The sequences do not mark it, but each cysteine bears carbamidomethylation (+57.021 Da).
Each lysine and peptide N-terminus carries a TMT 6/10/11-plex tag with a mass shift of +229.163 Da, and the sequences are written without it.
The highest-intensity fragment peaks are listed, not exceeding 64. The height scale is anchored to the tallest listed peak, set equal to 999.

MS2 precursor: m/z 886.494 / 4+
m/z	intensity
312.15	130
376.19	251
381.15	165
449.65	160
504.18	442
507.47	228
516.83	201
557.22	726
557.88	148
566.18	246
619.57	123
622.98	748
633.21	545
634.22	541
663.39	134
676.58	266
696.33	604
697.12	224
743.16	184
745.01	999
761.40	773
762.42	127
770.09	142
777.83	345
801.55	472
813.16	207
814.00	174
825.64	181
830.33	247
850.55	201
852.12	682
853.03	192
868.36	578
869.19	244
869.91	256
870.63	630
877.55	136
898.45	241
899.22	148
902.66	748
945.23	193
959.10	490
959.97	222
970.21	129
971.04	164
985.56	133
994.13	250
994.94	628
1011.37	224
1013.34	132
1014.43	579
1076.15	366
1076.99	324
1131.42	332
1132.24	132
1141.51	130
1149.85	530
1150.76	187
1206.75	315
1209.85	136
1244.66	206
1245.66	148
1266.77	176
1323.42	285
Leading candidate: M[Oxidation]LGSPVDSVLFYAITTLHNLLLHQEGAK as its M+1 isotope
Confidence in the match: fairly confident
Not ruled out: none close
Modified residues: oxidation on M1; Elemental formula: C156[13C]8H263N37[15N]2O45S; Theoretical neutral mass: 3540.9420 Da; Cleavages seen: 19 of 27; Source protein: Catenin beta-1 (CTNNB1, P35222); Position in protein: 243-270; Species: Homo sapiens; Observed mass: 3541.947 Da (M+1 peak); Residues the ladder does not order: M1-V6, H18-L20, G26-A27
Fragment annotation:
y(1)	376.19
y(5)²⁺	381.15
y(6)²⁺	449.65
y(3)	504.18
b(8)²⁺	516.83
y(4)	633.21
y(16)³⁺	663.39
y(11)²⁺	745.01
y(5)	761.40
y(5) M+1	762.42
y(12)²⁺	801.55
b(6)	830.33
y(13)²⁺	852.12
b(14)²⁺	869.91
y(6)	898.45
y(14)²⁺	902.66
b(7)	945.23
y(15)²⁺	959.10
b(16)²⁺	971.04
y(16)-H2O²⁺	985.56
y(16)²⁺	994.94
y(7)	1011.37
b(8)-H2O	1014.43
y(17)²⁺	1076.15
b(9)	1131.42
b(9) M+1	1132.24
y(18)²⁺	1149.85
b(20)²⁺	1209.85
b(10)	1244.66
b(10) M+1	1245.66

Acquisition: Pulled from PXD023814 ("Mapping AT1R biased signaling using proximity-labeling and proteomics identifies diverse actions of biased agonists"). Taxonomy: Homo sapiens. Recorded for this sample: material: cells (streptavidin-enriched proximity-labeled proteins); genotype: doxycycline-inducible AT1R-APEX overexpression; extract: biotin-streptavidin enrichment; method: TMT multiplexed labeling, Orbitrap. The digesting enzyme was trypsin. Fragmentation by CID. MS2 resolution: low (0.5 m/z tolerance).